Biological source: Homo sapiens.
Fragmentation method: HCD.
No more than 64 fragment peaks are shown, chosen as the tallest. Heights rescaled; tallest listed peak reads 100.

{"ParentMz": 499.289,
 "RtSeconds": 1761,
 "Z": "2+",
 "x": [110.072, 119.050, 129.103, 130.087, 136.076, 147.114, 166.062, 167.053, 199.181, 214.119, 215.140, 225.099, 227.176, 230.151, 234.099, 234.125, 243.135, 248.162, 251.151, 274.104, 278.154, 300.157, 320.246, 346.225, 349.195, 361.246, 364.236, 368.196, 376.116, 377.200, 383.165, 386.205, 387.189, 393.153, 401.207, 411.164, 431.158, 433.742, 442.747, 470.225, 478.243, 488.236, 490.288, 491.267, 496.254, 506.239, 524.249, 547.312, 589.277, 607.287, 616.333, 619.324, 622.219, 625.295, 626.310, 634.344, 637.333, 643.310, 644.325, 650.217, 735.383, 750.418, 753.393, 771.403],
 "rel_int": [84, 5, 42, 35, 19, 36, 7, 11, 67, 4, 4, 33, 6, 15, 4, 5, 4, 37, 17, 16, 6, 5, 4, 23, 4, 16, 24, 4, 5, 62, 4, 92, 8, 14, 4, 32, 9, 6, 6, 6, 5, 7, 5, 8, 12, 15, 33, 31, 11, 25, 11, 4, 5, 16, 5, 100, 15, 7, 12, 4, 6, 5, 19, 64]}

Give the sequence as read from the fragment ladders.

A neutral mass of 996.563 Da follows from the precursor at m/z 499.289 with charge 2+.

y ions: C-terminus first, starting mass water plus a proton (19.018):
y1 147.114: +128.096 = K
y2 248.162: +101.048 = T
y3 361.246: +113.084 = L/I
y4 490.288: +129.042 = E
y5 547.312: +57.024 = G
y6 634.344: +87.032 = S
y7 771.403: +137.059 = H
From the final y ion to the whole peptide (MH+): 226.17 = a mass that would fit L/I + L/I

b ions read from the N-terminal end; the starting point is a proton (1.007):
b2 227.176: +226.169 = a mass that would fit L/I + L/I
b3 364.236: +137.060 = H
b? 637.333: +273.097 = possibly C(+57.02) + L/I, or S + W
b? 750.418: +113.085 = L/I
Beyond the last b ion, up to the whole peptide (MH+, less water): 229.14 = possibly K + T

That gives [gap 226.169]HSGELTK; these steps do not settle the rest. Leu and Ile weigh the same, so both are written L.

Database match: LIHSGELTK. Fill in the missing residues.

LI weighs 226.168, for the gap of 226.169.
Calculated mass 996.560 Da; observed 996.563 Da.

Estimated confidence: 99%
Assignments:
mz,ion
110.072,immonium H
129.103,y1-H2O
130.087,y1-NH3
147.114,y1
199.181,a2
215.140,int. LT
225.099,int. HS
227.176,b2
230.151,y2-H2O
243.135,int. EL
248.162,y2
251.151,int. IH
274.104,int. SGE
300.157,int. GEL
346.225,b3-H2O
361.246,y3
364.236,b3
377.200,y7-H2O^2+
386.205,y7^2+
387.189,int. SGEL
401.207,int. GELT
411.164,int. HSGE
433.742,y8-H2O^2+
442.747,y8^2+
490.288,y4
547.312,y5
616.333,y6-H2O
619.324,b6-H2O
634.344,y6
637.333,b6
750.418,b7
753.393,y7-H2O
771.403,y7